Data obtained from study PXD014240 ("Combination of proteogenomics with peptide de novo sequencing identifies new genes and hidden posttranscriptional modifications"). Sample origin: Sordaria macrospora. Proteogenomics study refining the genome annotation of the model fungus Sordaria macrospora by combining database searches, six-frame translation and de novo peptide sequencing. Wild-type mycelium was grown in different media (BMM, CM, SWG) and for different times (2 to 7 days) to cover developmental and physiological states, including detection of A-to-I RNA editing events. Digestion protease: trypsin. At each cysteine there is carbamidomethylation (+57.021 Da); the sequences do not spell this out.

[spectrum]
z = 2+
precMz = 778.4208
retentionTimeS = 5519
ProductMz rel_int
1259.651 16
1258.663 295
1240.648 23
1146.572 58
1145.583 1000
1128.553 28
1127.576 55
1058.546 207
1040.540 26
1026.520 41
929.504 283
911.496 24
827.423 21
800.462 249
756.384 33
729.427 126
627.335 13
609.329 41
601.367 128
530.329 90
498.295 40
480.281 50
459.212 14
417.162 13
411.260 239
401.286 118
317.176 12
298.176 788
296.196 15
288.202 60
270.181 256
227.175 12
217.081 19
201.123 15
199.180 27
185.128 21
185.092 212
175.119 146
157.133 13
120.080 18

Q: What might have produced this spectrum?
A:
* [Acetyl]-AALISEEAQAELIR 0.99

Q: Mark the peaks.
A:
- y(1) +R, 175.119
- y(2) +I, 288.202
- y(3) +L, 401.286
- y(4) +E, 530.329
- y(5) +A, 601.367
- y(6) +Q, 729.427
- y(7) +A, 800.462
- y(8) +E, 929.504
- y(9) +E, 1058.546
- y(10) +S, 1145.583
- y(11) +I, 1258.663
- b(2) +[Acetyl]-AA, 185.092
- b(3) +L, 298.176
- b(4) +I, 411.260
- b(5) +S, 498.295
- b(6) +E, 627.335
- b(7) +E, 756.384
- y(8)-H2O, 911.496
- y(9)-H2O, 1040.540
- y(10)-H2O, 1127.576
- y(10)-NH3, 1128.553
- y(11)-H2O, 1240.648
- b(5)-H2O, 480.281
- b(6)-H2O, 609.329
- a(3), 270.181
- int. AL-CO, 157.133
- int. AL, 185.128
- int. LI-CO, 199.180
- int. IS, 201.123
- int. SE, 217.081
- int. LI, 227.175
- int. SEEA, 417.162

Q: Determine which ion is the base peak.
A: The peak at m/z 1145.583 is y(10): the last 10 residues (SEEAQAELIR), charge 1+.

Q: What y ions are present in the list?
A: y1, y2, y3, y4, y5, y6, y7, y8, y9, y10 and y11.

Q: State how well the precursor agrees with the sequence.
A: Theoretical m/z = 778.4199, thus error = +1.1 ppm.

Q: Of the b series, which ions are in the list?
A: b2, b3, b4, b5, b6 and b7.